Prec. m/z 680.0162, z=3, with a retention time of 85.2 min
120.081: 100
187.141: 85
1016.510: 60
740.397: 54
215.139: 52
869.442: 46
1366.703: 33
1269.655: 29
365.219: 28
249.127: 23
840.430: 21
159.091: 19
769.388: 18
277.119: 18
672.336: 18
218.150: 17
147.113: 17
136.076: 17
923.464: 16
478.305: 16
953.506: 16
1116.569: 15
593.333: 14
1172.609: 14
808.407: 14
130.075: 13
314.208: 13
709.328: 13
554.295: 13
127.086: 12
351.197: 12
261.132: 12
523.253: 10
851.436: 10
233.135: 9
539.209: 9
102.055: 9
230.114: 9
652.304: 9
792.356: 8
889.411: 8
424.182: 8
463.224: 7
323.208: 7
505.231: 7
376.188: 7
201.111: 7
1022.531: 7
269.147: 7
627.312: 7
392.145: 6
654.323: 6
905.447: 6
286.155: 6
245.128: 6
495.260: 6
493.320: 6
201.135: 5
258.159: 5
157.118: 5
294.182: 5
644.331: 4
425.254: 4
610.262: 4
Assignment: TIVWN[+0.9840]GPPGVFEFDIFAK - 95%
Modifications: deamidation on N5
Mass error: +1.0 ppm
Intensity explained: 63%
Peak labels:
147.113: y1 +K
218.150: y2 +A
365.219: y3 +F
478.305: y4 +I
593.333: y5 +D
740.397: y6 +F
869.442: y7 +E
1016.510: y8 +F
1172.609: y10 +GV
1269.655: y11 +P
1366.703: y12 +P
215.139: b2 +TI
314.208: b3 +V
672.336: b6 +WN[+0.9840]G
769.388: b7 +P
923.464: b9 +PG
1022.531: b10 +V
851.436: y7-H2O
654.323: b6-H2O
905.447: b9-H2O
258.159: int. VW-CO
277.119: int. FE
286.155: int. VW
376.188: int. VFE
392.145: int. EFD
505.231: int. EFDI
523.253: int. VFEF
627.312: int. PPGVFE
102.055: imm(E)
120.081: imm(F)
159.091: imm(W)

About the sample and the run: Proteolytic enzyme: trypsin.